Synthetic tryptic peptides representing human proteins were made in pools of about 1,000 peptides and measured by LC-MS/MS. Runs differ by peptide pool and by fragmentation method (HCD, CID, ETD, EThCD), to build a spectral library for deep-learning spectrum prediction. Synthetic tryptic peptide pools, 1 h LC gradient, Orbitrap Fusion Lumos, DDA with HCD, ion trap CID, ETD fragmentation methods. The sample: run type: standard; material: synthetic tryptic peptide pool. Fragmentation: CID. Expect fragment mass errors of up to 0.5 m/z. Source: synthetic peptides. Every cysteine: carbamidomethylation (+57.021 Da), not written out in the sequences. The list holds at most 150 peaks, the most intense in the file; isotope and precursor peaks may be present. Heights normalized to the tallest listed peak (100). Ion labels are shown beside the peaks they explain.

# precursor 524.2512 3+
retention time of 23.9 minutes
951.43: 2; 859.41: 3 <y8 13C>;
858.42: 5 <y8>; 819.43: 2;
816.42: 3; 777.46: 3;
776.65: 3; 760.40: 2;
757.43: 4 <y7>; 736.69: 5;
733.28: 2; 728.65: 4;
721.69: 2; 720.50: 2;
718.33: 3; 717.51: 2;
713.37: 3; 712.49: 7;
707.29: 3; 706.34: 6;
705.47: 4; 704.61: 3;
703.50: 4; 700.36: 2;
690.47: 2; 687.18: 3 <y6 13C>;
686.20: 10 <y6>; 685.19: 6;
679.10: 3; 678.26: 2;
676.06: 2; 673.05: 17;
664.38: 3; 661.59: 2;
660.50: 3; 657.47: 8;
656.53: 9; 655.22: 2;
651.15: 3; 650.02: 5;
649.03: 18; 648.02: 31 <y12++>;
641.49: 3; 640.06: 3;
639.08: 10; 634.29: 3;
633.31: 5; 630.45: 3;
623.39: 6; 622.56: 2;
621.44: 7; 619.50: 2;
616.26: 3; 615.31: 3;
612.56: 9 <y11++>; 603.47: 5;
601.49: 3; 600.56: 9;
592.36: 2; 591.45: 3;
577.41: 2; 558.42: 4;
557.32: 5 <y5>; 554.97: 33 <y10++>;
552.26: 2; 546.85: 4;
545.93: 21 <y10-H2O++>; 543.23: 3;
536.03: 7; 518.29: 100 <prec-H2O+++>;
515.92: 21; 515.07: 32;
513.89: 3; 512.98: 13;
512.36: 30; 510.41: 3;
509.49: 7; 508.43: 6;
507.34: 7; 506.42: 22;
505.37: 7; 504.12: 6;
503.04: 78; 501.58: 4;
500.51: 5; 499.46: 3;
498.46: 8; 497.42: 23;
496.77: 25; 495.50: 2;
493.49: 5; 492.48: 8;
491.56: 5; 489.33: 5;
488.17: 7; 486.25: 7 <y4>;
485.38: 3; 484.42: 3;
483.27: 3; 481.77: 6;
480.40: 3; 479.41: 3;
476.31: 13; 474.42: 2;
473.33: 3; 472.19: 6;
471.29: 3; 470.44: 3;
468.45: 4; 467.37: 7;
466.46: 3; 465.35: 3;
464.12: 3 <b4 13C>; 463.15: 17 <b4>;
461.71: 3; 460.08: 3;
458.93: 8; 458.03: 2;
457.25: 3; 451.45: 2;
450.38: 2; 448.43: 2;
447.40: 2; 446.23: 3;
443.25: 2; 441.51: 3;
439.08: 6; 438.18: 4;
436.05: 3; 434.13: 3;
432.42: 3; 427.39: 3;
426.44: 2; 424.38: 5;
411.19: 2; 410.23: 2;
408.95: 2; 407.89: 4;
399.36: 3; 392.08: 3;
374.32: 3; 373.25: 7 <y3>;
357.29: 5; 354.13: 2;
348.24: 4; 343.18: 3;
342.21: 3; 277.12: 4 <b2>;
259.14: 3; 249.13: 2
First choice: M[+15.9949]EADIHTAEALPEK
Confidence: 0.99
Modifications: oxidation on M1
Precursor mass error: -1.7 ppm
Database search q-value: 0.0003
Precursor neutral mass: 1569.732 Da
Residues the ladder does not order: M1-E2, I5-H6, P12-K14